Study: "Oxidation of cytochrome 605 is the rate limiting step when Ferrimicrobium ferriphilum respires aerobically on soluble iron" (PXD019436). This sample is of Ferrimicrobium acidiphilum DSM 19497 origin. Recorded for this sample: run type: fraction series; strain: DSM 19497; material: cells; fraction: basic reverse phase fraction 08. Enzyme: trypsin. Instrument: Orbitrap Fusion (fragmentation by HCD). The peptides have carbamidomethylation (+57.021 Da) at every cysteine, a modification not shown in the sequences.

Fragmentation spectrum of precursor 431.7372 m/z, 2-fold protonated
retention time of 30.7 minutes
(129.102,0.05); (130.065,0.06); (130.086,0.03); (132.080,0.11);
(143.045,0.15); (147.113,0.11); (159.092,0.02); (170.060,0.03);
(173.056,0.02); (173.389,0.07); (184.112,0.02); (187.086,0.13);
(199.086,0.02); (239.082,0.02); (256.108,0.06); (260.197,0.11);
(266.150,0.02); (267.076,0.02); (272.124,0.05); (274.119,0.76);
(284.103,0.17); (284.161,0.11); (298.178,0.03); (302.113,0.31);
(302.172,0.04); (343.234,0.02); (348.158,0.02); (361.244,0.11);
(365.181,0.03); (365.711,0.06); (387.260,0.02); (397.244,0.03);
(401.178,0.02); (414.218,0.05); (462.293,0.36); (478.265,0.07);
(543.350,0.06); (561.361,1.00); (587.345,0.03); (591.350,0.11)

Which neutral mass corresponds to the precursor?
861.460 Da, found by subtracting 1.00728 from the m/z and multiplying the difference by 2.

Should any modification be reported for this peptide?
Modifications to report: none.

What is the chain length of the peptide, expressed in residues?
Its length is 7 residues.

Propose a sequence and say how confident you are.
{"DWVTTLK": "high"}

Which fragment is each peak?
y1 at 147.11 | y2 at 260.20 | y3 at 361.24 | y4 at 462.29 | y5 at 561.36 | b2 at 302.11 | b3 at 401.18 | y1-H2O at 129.10 | y1-NH3 at 130.09 | y3-H2O at 343.23 | y5-H2O at 543.35 | y6-NH3++ at 365.71 | b2-H2O at 284.10 | a2 at 274.12 | internal VTT-H2O at 284.16 | internal VTT at 302.17 | W immonium at 159.09

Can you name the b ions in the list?
b2 and b3.

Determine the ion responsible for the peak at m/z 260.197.
The m/z 260.197 peak is y2, meaning the last 2 residues (LK), charge 1+.

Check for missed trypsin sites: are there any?
Zero missed sites.

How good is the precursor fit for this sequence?
Error in ppm: +0.3 (calculated m/z 431.7371).